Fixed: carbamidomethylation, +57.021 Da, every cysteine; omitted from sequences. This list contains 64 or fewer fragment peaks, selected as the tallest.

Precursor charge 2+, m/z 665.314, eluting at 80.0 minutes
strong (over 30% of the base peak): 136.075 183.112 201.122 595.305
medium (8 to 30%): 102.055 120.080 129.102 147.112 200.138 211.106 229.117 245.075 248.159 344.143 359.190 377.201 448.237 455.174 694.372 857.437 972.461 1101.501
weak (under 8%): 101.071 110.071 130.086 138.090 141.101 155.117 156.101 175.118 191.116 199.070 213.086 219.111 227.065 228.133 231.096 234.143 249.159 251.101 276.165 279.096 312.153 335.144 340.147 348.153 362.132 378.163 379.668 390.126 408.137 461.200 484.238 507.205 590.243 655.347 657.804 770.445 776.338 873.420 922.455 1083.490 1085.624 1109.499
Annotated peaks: a1 at 102.055; immonium F at 120.080; y1-H2O at 129.102; y1-NH3 at 130.086; immonium Y at 136.075; y1 at 147.112; FA-CO internal at 191.116; a2 at 201.122; b2-H2O at 211.106; ET-H2O internal at 213.086; FA internal at 219.111; ED-H2O internal at 227.065; b2 at 229.117; ET internal at 231.096; ED internal at 245.075; y2 at 248.159; DY-CO internal at 251.101; DY internal at 279.096; b3-H2O at 340.147; VED internal at 344.143; FAE internal at 348.153; y3-H2O at 359.190; y3 at 377.201; DYV internal at 378.163; EDY-H2O internal at 390.126; EDY internal at 408.137; y4 at 448.237; b4-H2O at 455.174; VEDY internal at 507.205; y5 at 595.305; y6 at 694.372; y7 at 857.437; y8 at 972.461; y9-H2O at 1083.490; y9 at 1101.501
First choice: EVEDYVFAETK
Estimated confidence: 99%
Runners-up: none
Modified residues: none | Molecular formula: C60H88N12O22 | Protein match: Apoptosis inhibitor 5 (API5, A0A671XXL9) | Observed mass: 1328.613 Da

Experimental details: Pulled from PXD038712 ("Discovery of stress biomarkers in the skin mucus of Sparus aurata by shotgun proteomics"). Source organism: Sparus aurata. Sample details: material: skin mucus; treatment: repeated net-handling. The protease used was trypsin. Mass spectrometer: Q Exactive.